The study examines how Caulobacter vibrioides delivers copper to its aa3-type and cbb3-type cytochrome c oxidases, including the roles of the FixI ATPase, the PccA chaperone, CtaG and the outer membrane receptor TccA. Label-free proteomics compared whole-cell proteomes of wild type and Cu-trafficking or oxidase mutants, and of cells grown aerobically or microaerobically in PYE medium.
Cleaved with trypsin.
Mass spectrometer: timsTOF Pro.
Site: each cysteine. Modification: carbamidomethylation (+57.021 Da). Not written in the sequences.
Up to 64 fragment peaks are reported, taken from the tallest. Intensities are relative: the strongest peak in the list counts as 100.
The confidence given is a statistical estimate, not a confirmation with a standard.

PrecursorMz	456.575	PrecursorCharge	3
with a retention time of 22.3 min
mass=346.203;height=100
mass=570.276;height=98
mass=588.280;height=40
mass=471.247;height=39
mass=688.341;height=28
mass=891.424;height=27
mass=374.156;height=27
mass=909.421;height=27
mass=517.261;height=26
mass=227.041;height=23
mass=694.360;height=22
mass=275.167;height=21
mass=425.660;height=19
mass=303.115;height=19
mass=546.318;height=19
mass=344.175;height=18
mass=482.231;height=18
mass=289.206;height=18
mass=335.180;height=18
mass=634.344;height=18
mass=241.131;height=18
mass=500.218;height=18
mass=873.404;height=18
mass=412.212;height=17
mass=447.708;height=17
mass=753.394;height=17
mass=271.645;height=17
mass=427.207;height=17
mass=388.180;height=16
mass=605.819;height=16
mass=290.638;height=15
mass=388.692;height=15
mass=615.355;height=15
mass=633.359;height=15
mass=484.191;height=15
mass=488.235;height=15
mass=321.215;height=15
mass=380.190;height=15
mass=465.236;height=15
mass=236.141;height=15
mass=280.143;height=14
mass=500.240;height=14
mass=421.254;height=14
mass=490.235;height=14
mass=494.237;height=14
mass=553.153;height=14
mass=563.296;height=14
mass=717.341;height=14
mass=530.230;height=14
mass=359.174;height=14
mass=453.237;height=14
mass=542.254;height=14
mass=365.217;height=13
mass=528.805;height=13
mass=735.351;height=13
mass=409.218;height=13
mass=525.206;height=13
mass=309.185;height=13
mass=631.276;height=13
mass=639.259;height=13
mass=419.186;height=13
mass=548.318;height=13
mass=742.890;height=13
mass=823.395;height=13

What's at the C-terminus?
Lysine, symbol K.

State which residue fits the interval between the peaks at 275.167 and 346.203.
The separation is 71.036, consistent with alanine (A) at residue mass 71.037.

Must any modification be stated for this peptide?
No reportable modification.

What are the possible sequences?
ELHHAFSSIAAGK
Match confidence: very high

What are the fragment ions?
275.167 -> y3; 346.203 -> y4; 546.318 -> y6; 633.359 -> y7; 563.296 -> y11^2; 380.190 -> b3; 517.261 -> b4; 588.280 -> b5; 735.351 -> b6; 909.421 -> b8; 615.355 -> y7-H2O; 570.276 -> b5-H2O; 717.341 -> b6-H2O; 359.174 -> b6-H2O^2; 891.424 -> b8-H2O

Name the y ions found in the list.
y3, y4, y6, y7 and y11.

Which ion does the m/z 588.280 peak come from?
The signal at m/z 588.280 is annotated b5: the first 5 residues (ELHHA), charge 1+.

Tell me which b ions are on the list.
b3, b4, b5, b6 and b8.

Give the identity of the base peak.
You are looking at y4 at m/z 346.203, which corresponds to the last 4 residues (AAGK), charge 1+.